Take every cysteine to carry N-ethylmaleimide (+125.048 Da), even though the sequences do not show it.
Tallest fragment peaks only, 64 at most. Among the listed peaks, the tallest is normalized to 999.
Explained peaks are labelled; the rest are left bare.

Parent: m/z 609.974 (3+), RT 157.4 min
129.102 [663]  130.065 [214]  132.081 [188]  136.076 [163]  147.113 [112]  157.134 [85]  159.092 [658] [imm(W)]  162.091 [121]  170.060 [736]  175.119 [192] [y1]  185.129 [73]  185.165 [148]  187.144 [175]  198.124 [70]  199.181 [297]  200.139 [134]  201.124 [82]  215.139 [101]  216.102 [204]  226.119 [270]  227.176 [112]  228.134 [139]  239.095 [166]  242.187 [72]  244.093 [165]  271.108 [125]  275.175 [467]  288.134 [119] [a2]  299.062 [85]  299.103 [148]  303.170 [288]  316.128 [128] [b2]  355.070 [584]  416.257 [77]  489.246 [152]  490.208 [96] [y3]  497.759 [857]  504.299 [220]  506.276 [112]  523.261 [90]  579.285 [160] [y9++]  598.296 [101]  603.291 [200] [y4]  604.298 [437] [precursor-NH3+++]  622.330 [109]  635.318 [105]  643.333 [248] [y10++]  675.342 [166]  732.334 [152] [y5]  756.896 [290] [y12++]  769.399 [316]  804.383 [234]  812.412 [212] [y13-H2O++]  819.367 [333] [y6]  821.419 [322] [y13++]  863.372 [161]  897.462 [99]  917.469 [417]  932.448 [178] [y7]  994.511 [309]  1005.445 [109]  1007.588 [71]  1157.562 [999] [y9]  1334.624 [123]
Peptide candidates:
#1 WENLKPQLSELCSR [99%]
Formula: C80H126N22O25S | Calculated monoisotopic mass: 1826.8985 Da | Matched intensity: 32% | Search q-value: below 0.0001 | From protein: Nuclear pore complex protein Nup98-Nup96 (Nup98-96, Q9VCH5) | Position in protein: 1859-1872 | Residues the ladder does not order: N3-L4, P6-Q7, C12-S13
Further peaks fit a co-eluting peptide: ILPQFVFNSR (2+), giving b2 227.18, y4 523.26, y5 622.33, y6 769.40, y7 897.46, y8 994.51

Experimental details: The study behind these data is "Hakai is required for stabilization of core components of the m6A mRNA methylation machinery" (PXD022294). Taxon: Drosophila melanogaster. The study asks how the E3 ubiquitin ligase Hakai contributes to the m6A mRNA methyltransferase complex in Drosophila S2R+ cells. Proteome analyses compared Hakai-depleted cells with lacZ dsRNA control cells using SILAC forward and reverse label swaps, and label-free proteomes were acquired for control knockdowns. Conditions of this sample: strain: S2R+; material: cells; genotype: control knockdown (lacZ dsRNA). Digestion enzyme: trypsin. MS2 spectra: HCD, acquired on Q Exactive Plus.